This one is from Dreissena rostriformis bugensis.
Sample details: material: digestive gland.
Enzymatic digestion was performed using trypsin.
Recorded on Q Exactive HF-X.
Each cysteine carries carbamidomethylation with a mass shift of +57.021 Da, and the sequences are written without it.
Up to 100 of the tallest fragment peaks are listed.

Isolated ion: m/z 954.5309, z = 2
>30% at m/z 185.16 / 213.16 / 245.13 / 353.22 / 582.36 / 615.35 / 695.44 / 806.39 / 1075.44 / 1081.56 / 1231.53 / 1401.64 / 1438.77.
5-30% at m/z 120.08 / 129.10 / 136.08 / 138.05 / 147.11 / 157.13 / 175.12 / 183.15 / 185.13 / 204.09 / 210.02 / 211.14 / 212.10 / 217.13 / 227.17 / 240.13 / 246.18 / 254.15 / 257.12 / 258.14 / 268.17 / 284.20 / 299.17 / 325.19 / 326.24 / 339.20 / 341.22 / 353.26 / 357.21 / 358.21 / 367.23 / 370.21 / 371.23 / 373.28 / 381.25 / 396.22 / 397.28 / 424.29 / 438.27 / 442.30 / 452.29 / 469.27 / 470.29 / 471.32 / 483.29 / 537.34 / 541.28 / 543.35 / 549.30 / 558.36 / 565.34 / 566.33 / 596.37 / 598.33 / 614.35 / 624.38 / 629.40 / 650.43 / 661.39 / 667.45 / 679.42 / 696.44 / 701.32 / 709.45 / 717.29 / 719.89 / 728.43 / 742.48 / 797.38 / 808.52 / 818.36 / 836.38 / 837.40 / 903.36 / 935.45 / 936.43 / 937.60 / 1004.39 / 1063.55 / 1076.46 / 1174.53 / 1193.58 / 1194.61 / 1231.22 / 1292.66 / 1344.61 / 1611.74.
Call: VIASVPFIPGHESAGTVVK
Confidence: very likely, 90%
Other contenders: none
Molecular formula: C88H142N22O25; Monoisotopic mass: 1907.0516 Da; Error: -2.3 ppm; Explained intensity: 35%; Bond coverage: 8 of 18; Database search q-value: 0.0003; From protein: Uncharacterized protein (DPMN_032298, A0A9D4M2L6); Neutral mass: 1907.047 Da
Interpreted peaks: y11 (1081.56) | y14 (1438.77) | b4-18 (353.22) | b2 (213.16) | a2 (185.16) | b4 (371.23) | b3 (284.20) | b5-18 (452.29) | internal IPG (268.17) | y14(2+) (719.89) | internal PFI (358.21) | y1-18 (129.10) | y11(2+) (541.28) | internal ASV-18 (240.13) | internal GTVV (357.21) | y7 (661.39) | a5 (442.30) | internal ASV (258.14) | y1 (147.11) | imm F (120.08) | y11-18 (1063.55) | b5 (470.29) | y2 (246.18)
Probable second peptide in the scan: ALNPLGIGVATGEMCHNR (2+, m/z 955.47): y1 (175.12) | b2 (185.13) | b3 (299.17) | b4 (396.22) | b6 (566.33) | b7 (679.42) | y5 (717.29) | y7 (903.36) | y9 (1075.44) | y11 (1231.53) | y12 (1344.61) | y13 (1401.64)